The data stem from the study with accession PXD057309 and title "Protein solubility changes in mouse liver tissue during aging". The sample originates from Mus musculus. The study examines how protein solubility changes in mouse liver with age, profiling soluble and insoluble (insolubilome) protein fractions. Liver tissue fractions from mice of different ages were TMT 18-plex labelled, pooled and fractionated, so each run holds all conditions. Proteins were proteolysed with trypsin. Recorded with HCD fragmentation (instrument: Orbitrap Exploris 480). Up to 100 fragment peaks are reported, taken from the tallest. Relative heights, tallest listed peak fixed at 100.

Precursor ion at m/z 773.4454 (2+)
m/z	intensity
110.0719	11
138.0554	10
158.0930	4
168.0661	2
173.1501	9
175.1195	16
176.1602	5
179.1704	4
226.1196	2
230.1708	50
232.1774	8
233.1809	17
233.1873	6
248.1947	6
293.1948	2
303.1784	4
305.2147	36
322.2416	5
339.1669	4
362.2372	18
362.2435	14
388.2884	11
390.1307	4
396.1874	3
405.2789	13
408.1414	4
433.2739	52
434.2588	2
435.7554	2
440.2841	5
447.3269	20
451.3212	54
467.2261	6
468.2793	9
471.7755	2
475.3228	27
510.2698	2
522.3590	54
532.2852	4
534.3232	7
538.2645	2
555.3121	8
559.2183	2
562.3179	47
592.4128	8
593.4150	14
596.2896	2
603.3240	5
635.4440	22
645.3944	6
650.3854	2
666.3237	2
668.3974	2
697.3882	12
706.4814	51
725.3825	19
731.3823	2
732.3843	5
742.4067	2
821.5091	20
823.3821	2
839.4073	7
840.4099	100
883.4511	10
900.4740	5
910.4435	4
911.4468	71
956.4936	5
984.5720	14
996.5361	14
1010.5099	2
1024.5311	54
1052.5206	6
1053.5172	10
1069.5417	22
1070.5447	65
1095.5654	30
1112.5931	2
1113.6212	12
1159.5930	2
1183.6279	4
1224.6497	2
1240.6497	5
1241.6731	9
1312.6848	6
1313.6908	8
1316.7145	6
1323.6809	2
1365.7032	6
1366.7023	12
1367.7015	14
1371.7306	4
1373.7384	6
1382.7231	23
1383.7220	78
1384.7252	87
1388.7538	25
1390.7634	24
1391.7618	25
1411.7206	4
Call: [TMTpro]-QEYDALAK[TMTpro]
Reliability: 0.99
PTMs: a TMTpro tag on the N-terminus and a TMTpro tag on K8
Formula: C57[13C]14H114N12[15N]4O21
Precursor mass error: +4.3 ppm
Source protein: THO complex subunit 7 homolog (Thoc7, Q7TMY4)
Protein positions: 117-124
Species: Mus musculus
Observed mass: 1544.876 Da
Fragment annotation: 305.2147 intact tag, 390.1307 int EYD-H2O, 405.2789 a_1, 408.1414 int EYD, 433.2739 b_1, 451.3212 y_1, 522.3590 y_2, 534.3232 a_2, 562.3179 b_2, 635.4440 y_3, 697.3882 a_3, 706.4814 y_4, 725.3825 b_3, 821.5091 y_5, 823.3821 b_4-NH3, 840.4099 b_4, 883.4511 a_5, 911.4468 b_5, 984.5720 y_6, 996.5361 a_6, 1024.5311 b_6, 1095.5654 b_7, 1113.6212 y_7